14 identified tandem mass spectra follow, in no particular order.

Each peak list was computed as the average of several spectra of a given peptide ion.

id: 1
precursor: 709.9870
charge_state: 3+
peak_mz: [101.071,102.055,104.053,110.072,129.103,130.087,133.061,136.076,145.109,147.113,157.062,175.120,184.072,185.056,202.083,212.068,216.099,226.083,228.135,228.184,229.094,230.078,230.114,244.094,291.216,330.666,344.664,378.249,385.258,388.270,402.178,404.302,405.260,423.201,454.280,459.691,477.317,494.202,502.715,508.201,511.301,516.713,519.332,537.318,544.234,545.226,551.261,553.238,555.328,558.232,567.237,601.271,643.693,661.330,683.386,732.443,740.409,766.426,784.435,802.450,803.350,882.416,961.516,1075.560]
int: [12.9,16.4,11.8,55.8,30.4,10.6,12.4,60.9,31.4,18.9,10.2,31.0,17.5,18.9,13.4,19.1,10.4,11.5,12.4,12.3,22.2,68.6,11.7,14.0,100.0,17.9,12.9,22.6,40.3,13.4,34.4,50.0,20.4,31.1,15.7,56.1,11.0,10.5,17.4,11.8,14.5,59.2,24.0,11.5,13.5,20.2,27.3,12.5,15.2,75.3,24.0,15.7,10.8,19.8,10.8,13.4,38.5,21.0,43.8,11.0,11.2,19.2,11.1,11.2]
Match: (itraq4)-YDQHDDNTITQTS(ph)PIR
Match confidence: 0.98
Identified fragments: y1 (175.120), y3 (385.258), y7 (882.416), b2 (423.201), b3 (551.261), b4^2 (344.664), b5 (803.350), b5^2 (402.178), b6^2 (459.691), b7^2 (516.713), b8^2 (567.237), y4-H3PO4 (454.280), y5-H3PO4 (555.328), y6-H3PO4 (683.386), y7-H3PO4 (784.435), b7-NH3^2 (508.201), b8-H2O^2 (558.232), DN-CO internal (202.083), NT internal (216.099), DN internal (230.078), TQ internal (230.114), DQ internal (244.094), immonium Q (101.071), immonium H (110.072), immonium Y (136.076), whole tag (145.109)

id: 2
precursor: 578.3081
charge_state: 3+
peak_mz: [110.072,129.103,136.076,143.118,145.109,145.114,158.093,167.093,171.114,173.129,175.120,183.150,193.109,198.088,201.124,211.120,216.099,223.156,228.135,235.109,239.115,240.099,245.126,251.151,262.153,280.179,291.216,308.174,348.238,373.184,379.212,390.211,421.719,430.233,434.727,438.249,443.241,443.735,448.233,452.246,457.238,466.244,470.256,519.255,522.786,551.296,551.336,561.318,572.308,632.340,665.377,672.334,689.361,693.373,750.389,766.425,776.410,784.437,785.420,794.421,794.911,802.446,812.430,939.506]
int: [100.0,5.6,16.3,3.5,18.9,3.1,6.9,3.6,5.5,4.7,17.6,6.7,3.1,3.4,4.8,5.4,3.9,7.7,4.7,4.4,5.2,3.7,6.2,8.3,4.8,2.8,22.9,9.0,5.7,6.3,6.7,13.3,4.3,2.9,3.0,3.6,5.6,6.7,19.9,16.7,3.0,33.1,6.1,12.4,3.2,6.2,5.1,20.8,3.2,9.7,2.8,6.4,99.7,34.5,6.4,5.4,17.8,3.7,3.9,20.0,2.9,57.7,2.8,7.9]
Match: (itraq4)-YASINTHLGIEQSR
Match confidence: 0.99
Taxon: Plasmodium falciparum
Identified fragments: y1 (175.120), y2 (262.153), y3 (390.211), y4 (519.255), y5 (632.340), y6 (689.361), y7 (802.446), y8 (939.506), y8^2 (470.256), y12^3 (452.246), b1 (308.174), b2 (379.212), b3 (466.244), b5 (693.373), b6 (794.421), b8^2 (522.786), b9^2 (551.296), y1-NH3 (158.093), y2-NH3 (245.126), y3-NH3 (373.184), y7-H2O (784.437), y7-NH3 (785.420), b3-H2O (448.233), b4-H2O (561.318), b6-H2O (776.410), b7-H2O^2 (457.238), a1 (280.179), a3 (438.249), a5 (665.377), a6 (766.425), prec-H2O^3 (572.308), LG-CO internal (143.118), LG internal (171.114), SI-CO internal (173.129), NT-H2O internal (198.088), SI internal (201.124), TH-CO internal (211.120), NT internal (216.099), HL-CO internal (223.156), IN internal (228.135), TH internal (239.115), HL internal (251.151), immonium H (110.072), immonium Y (136.076), whole tag (145.109)

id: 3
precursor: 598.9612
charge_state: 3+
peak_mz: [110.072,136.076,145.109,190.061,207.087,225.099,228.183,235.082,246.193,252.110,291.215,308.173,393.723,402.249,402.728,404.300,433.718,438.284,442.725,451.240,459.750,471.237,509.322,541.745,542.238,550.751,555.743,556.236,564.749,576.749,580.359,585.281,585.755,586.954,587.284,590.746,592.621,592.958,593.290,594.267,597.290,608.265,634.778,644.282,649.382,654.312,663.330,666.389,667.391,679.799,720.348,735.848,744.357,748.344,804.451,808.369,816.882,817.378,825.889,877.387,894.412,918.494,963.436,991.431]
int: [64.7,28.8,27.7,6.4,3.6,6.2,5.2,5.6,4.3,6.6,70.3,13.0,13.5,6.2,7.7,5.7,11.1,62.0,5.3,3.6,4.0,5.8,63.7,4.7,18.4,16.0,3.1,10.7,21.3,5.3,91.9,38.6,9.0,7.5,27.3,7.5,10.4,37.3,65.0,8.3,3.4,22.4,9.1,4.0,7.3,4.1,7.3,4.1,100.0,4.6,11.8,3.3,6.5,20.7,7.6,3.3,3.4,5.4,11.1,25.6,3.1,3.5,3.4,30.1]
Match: (itraq4)-YYNYENHSAAFK(itraq4)
Match confidence: 0.99
Identified fragments: y1 (291.215), y2 (438.284), y3 (509.322), y4 (580.359), y5 (667.391), y6 (804.451), y6^2 (402.728), y7 (918.494), y7^2 (459.750), y11^2 (744.357), b1 (308.173), b2 (471.237), b3 (585.281), b4 (748.344), b5 (877.387), b6 (991.431), b7^2 (564.749), b8^2 (608.265), y5-H2O (649.382), y6-H2O^2 (393.723), y7-NH3^2 (451.240), y9-NH3^2 (597.290), y10-NH3^2 (654.312), y11-NH3^2 (735.848), b7-H2O^2 (555.743), b7-NH3^2 (556.236), b9-H2O^2 (634.778), a4 (720.348), a6 (963.436), prec-H2O^3 (592.958), prec-NH3^3 (593.290), HS-H2O internal (207.087), HS internal (225.099), NH internal (252.110), immonium H (110.072), immonium Y (136.076), whole tag (145.109)

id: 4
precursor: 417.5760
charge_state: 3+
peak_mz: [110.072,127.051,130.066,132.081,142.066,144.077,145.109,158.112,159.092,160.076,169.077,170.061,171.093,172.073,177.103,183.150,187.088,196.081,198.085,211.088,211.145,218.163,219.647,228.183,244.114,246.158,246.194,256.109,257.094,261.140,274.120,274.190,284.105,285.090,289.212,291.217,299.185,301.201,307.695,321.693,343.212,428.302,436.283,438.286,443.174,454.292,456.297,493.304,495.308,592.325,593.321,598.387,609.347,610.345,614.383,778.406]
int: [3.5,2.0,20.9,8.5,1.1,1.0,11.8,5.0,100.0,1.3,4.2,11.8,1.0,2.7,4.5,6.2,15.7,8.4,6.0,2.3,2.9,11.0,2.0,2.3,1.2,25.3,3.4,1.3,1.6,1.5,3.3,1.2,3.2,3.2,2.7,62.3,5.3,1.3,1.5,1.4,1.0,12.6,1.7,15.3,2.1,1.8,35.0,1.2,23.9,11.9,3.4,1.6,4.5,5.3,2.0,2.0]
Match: (itraq4)-TPLWNGFK(itraq4)
Match confidence: 0.99
Identified fragments: y1 (291.217), y2 (438.286), y2^2 (219.647), y3 (495.308), y4 (609.347), b1 (246.158), b2 (343.212), b3 (456.297), y1-NH3 (274.190), y4-NH3 (592.325), y5-NH3 (778.406), a1 (218.163), a3 (428.302), NG-CO internal (144.077), NG internal (172.073), PL-CO internal (183.150), PL internal (211.145), immonium W (159.092), whole tag (145.109), y4-NH3+i (593.321)

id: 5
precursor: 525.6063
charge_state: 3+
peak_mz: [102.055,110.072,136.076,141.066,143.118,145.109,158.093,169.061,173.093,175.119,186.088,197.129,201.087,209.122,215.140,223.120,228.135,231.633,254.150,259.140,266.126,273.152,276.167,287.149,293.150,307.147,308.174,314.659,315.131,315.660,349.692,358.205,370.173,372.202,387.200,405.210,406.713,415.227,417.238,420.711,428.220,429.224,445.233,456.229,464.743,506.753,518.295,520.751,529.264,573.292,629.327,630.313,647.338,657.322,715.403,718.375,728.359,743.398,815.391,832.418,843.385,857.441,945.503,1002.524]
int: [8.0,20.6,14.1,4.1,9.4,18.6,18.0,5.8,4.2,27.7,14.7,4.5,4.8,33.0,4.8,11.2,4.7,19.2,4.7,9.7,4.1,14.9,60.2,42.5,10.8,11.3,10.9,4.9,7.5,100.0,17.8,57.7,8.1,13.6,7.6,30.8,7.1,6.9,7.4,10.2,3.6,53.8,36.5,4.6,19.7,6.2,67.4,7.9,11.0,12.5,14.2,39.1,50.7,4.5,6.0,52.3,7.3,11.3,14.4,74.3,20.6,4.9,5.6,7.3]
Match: (itraq4)-YHQGINAEIETR
Match confidence: 0.99
Identified fragments: y1 (175.119), y2 (276.167), y3 (405.210), y4 (518.295), y5 (647.338), y6 (718.375), y7 (832.418), y8 (945.503), y9 (1002.524), b1 (308.174), b2 (445.233), b2^2 (223.120), b3 (573.292), b3^2 (287.149), b4 (630.313), b4^2 (315.660), b5 (743.398), b5^2 (372.202), b6 (857.441), b6^2 (429.224), b7^2 (464.743), b8^2 (529.264), y1-NH3 (158.093), y2-NH3 (259.140), y3-H2O (387.200), y5-H2O (629.327), y7-NH3 (815.391), b4-NH3^2 (307.147), b6-NH3^2 (420.711), b7-NH3^2 (456.229), b8-NH3^2 (520.751), a2 (417.238), a5 (715.403), AE-CO internal (173.093), QG internal (186.088), AE internal (201.087), IN internal (228.135), HQ internal (266.126), NAE internal (315.131), INAE internal (428.220), immonium E (102.055), immonium H (110.072), immonium Y (136.076), whole tag (145.109)

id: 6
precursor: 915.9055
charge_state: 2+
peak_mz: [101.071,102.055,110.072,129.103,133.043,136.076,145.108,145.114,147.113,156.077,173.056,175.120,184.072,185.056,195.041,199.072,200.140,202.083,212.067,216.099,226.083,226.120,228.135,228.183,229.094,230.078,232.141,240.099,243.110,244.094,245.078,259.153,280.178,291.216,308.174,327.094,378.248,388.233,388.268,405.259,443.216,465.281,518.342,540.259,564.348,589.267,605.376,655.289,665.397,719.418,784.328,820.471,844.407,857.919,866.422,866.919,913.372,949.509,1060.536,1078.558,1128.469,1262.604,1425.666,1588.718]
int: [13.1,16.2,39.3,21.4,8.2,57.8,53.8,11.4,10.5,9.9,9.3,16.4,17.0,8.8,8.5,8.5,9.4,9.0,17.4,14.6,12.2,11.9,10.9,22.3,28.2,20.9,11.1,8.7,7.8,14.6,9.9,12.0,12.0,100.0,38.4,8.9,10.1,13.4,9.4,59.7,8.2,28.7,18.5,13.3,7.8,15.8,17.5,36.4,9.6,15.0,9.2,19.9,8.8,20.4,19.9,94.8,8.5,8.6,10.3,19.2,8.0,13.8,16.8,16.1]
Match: (itraq4)-YYS(ph)DEETNSLNK(itraq4)
Match confidence: 0.99
Identified fragments: y1 (291.216), y2 (405.259), y3 (518.342), y4 (605.376), y5 (719.418), y6 (820.471), y7 (949.509), y8 (1078.558), b1 (308.174), y2-NH3 (388.233), y8-H2O (1060.536), y10-H3PO4 (1262.604), y11-H3PO4 (1425.666), b3-H3PO4 (540.259), b4-H3PO4 (655.289), b5-H3PO4 (784.328), b6-H3PO4 (913.372), b8-H3PO4 (1128.469), a1 (280.178), prec-H3PO4^2 (866.919), NS-H2O internal (184.072), LN-CO internal (200.140), NS internal (202.083), TN internal (216.099), LN internal (228.135), DE internal (245.078), immonium E (102.055), immonium Y (136.076), whole tag (145.108)

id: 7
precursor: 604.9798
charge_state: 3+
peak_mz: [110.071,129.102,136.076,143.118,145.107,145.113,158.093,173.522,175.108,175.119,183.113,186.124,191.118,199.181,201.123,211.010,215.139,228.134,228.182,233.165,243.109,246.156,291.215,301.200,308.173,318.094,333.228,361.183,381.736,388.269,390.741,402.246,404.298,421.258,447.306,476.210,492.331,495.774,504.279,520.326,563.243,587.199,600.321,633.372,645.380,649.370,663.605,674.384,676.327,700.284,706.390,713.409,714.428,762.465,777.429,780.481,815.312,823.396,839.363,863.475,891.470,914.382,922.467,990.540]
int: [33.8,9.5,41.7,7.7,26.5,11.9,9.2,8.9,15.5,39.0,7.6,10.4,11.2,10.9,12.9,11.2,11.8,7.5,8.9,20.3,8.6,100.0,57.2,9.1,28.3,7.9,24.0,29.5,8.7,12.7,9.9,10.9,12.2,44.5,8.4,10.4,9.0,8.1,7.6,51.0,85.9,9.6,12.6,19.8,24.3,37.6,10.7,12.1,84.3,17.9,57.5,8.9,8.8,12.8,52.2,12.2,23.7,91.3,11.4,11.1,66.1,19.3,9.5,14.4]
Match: (itraq4)-YIVEGANVFISDDAR
Match confidence: 0.99
Identified fragments: y1 (175.119), y2 (246.156), y3 (361.183), y4 (476.210), y5 (563.243), y6 (676.327), y7 (823.396), y8 (922.467), b1 (308.173), b2 (421.258), b3 (520.326), b4 (649.370), b5 (706.390), b6 (777.429), b7 (891.470), b8 (990.540), y1-NH3 (158.093), a3 (492.331), a7 (863.475), IS-H2O internal (183.113), IS internal (201.123), GAN internal (243.109), SDD internal (318.094), immonium Y (136.076), whole tag (145.107)

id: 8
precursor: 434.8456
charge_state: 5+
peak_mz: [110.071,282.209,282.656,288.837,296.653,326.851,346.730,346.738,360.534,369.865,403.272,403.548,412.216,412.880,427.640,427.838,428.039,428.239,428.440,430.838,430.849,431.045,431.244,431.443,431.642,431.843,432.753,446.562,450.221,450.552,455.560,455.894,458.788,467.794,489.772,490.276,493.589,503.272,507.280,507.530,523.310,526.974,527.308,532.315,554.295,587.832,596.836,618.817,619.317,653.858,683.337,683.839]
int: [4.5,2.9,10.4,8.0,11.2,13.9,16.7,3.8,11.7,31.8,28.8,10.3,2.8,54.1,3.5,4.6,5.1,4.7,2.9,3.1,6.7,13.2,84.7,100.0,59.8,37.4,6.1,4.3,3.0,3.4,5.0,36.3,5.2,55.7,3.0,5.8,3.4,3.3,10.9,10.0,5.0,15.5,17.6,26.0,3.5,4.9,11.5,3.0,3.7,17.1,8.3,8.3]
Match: (itraq4)-YFHK(itraq4)NEEEIEK(itraq4)K(itraq4)
Match confidence: 0.98
Identified fragments: y2^2 (282.209), y3^2 (346.730), y4^2 (403.272), y5^2 (467.794), y6^2 (532.315), y7^2 (596.836), y8^2 (653.858), y9^3 (526.974), b3^2 (296.653), b4^2 (432.753), b4^3 (288.837), b5^2 (489.772), b5^3 (326.851), b6^2 (554.295), b6^3 (369.865), b7^2 (618.817), b7^3 (412.880), b8^2 (683.337), b8^3 (455.894), b9^3 (493.589), y5-H2O^2 (458.788), y6-H2O^2 (523.310), y7-H2O^2 (587.832), prec-H2O^5 (431.244), prec-NH3^5 (431.443), immonium H (110.071), prec-NH3^5+i (431.642), prec-NH3^5+2i (431.843), y9^3+i (527.308), b7^2+i (619.317), b8^2+i (683.839)

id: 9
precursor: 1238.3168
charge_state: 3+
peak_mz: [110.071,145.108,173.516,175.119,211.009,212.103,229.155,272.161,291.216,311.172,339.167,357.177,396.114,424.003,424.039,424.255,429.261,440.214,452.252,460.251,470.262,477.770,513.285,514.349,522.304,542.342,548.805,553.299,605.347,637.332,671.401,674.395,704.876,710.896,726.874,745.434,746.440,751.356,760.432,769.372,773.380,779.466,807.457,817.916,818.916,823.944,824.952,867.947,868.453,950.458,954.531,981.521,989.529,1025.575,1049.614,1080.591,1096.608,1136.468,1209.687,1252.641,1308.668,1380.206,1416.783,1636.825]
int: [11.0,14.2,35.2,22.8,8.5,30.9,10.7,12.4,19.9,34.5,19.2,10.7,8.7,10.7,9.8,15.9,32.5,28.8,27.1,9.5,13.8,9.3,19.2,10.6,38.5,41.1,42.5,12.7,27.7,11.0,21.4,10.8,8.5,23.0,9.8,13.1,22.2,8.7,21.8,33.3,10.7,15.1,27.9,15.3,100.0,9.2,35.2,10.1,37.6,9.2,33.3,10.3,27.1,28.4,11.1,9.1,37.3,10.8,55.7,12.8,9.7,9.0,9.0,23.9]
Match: (itraq4)-VNALQHFAALPNVELTDVPSSGPMGNK(itraq4)DTFVR
Match confidence: 0.99
Taxon: Plasmodium falciparum
Identified fragments: y1 (175.119), y4 (522.304), y5 (637.332), y8 (1080.591), y12^2 (726.874), y14 (1636.825), y14^2 (818.916), y15^2 (868.453), y22^2 (1252.641), y25^2 (1380.206), b3 (429.261), b4 (542.342), b6 (807.457), b7 (954.531), b7^2 (477.770), b8 (1025.575), b8^2 (513.285), b9 (1096.608), b9^2 (548.805), b10 (1209.687), b10^2 (605.347), b12^2 (710.896), b13^2 (760.432), b14^2 (824.952), b17^2 (989.529), a4 (514.349), a6 (779.466), PN internal (212.103), PNV internal (311.172), LPNV internal (424.255), PNVE internal (440.214), PNVEL internal (553.299), immonium H (110.071), whole tag (145.108)

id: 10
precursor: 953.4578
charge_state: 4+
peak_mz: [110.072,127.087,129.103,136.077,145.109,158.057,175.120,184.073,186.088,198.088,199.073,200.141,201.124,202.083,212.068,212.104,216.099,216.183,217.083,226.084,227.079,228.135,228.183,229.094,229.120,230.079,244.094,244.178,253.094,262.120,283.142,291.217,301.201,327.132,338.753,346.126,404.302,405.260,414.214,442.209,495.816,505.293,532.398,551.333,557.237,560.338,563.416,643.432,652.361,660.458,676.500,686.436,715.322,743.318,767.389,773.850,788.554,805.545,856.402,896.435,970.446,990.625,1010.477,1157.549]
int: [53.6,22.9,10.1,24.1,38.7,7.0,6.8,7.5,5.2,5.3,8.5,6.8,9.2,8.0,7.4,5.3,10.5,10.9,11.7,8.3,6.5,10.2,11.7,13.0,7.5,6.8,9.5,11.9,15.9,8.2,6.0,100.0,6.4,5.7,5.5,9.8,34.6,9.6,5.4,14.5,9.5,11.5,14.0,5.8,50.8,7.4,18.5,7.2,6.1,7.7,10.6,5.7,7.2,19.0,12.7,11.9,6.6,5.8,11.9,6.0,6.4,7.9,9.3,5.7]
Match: (itraq4)-VFNFDENFHHDISEEVENTEDEGQELK(itraq4)K(itraq4)
Match confidence: 0.99
Identified fragments: y1 (291.217), y2 (563.416), y3 (676.500), y3^2 (338.753), y4 (805.545), y6 (990.625), y6^2 (495.816), y7^2 (560.338), b1 (244.178), b3 (505.293), b4 (652.361), b5 (767.389), b6 (896.435), b7 (1010.477), b8 (1157.549), b11^2 (773.850), y7-H2O^2 (551.333), a1 (216.183), SEE internal (346.126), immonium H (110.072), whole tag (145.109)

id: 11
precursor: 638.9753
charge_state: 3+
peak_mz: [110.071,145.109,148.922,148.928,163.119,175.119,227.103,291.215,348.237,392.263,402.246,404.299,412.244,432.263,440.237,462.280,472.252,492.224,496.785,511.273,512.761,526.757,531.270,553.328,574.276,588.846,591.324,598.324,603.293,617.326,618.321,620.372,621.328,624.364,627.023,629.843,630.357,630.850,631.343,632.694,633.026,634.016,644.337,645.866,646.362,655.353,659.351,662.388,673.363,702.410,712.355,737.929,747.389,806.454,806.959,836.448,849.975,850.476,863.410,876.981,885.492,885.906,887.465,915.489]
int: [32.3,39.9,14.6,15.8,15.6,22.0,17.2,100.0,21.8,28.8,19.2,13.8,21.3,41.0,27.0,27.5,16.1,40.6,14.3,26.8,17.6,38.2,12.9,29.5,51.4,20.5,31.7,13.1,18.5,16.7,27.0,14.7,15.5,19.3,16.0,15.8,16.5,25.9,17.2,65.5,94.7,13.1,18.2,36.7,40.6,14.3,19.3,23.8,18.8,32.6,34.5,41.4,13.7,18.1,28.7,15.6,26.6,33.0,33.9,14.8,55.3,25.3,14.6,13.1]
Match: (itraq4)-TMDAGC(cam)K(itraq4)PYMAPER
Match confidence: 0.90
Identified fragments: y1 (175.119), y4 (472.252), y5 (603.293), y7 (863.410), y11^2 (712.355), b3 (492.224), b7^2 (526.757), whole tag (145.109)

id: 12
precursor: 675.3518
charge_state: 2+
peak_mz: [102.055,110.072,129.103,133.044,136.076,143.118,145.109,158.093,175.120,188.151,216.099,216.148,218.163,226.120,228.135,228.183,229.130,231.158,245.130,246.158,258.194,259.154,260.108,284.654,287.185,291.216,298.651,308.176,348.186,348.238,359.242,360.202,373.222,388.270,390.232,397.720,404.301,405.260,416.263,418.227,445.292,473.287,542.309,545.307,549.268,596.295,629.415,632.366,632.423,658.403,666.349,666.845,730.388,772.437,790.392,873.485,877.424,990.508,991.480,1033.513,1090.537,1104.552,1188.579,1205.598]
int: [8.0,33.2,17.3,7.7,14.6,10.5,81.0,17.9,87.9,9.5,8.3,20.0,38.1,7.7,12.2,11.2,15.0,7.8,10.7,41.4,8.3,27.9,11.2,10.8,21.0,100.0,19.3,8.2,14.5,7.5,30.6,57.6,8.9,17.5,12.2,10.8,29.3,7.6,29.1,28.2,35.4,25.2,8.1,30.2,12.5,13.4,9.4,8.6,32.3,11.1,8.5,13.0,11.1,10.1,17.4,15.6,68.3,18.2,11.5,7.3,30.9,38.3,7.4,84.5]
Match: (itraq4)-TNISNMGEIAR
Match confidence: 0.99
Identified fragments: y1 (175.120), y3 (359.242), y5 (545.307), y7 (790.392), y8 (877.424), y9 (990.508), b1 (246.158), b2 (360.202), b3 (473.287), b9 (1104.552), y1-NH3 (158.093), y2-NH3 (229.130), b4-H2O (542.309), a1 (218.163), a3 (445.292), prec-H2O^2 (666.349), prec-NH3^2 (666.845), immonium E (102.055), whole tag (145.109)

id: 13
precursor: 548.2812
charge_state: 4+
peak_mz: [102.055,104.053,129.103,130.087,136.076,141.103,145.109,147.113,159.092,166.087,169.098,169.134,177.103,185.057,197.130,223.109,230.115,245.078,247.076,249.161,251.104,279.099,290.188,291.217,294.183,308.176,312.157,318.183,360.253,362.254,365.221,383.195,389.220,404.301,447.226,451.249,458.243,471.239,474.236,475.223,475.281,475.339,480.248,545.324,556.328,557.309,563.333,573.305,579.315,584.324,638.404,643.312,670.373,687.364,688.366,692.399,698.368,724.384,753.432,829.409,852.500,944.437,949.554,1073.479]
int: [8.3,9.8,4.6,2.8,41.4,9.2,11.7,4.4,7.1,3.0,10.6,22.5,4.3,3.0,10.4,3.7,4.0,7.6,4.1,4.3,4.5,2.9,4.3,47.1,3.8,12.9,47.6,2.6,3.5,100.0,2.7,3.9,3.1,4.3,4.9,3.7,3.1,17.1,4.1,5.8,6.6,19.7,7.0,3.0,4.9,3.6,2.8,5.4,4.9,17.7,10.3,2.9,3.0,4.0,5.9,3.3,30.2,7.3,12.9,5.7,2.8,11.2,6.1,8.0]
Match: (itraq4)-YYLNMDEPAPVDYIAK(itraq4)
Match confidence: 0.99
Identified fragments: y1 (291.217), y2 (362.254), y3 (475.339), y4 (638.404), y5 (753.432), y6 (852.500), y7 (949.554), y7^2 (475.281), b1 (308.176), b2 (471.239), b3 (584.324), b4 (698.368), b5 (829.409), b6 (944.437), b7 (1073.479), a3 (556.328), a4 (670.373), PA-CO internal (141.103), PA internal (169.098), PV-CO internal (169.134), PV internal (197.130), DE internal (245.078), MD internal (247.076), DY-CO internal (251.104), DY internal (279.099), PVD internal (312.157), PAPV internal (365.221), APVD internal (383.195), PVDY internal (475.223), PAPVD internal (480.248), PAPVDY internal (643.312), immonium E (102.055), immonium M (104.053), immonium Y (136.076), whole tag (145.109)

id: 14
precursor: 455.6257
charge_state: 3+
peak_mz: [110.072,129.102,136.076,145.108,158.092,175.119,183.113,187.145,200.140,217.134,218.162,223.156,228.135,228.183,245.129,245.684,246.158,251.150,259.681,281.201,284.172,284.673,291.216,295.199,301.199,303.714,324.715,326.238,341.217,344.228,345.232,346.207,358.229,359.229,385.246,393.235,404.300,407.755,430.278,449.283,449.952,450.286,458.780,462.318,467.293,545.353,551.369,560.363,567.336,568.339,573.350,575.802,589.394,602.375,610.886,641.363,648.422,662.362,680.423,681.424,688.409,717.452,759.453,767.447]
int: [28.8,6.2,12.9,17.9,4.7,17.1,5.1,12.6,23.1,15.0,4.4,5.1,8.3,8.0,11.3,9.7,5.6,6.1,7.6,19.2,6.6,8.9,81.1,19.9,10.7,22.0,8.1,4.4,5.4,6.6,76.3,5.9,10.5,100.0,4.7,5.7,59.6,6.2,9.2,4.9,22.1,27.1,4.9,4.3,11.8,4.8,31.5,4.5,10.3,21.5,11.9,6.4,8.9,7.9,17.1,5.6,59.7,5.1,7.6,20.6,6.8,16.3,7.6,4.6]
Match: (itraq4)-TK(itraq4)AQPFIK(itraq4)
Match confidence: 0.99
Taxon: Plasmodium falciparum
Identified fragments: y1 (291.216), y2 (404.300), y3 (551.369), y4 (648.422), y4^2 (324.715), y7^2 (560.363), b1 (246.158), b2^2 (259.681), b3 (589.394), b3^2 (295.199), b4 (717.452), b4^2 (359.229), b5^2 (407.755), y5-NH3 (759.453), a1 (218.162), prec-NH3^3 (449.952), PF-CO internal (217.134), PF internal (245.129), whole tag (145.108), prec-NH3^3+i (450.286)

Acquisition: The sample was taken from Plasmodium falciparum. Fragmentation technique: HCD.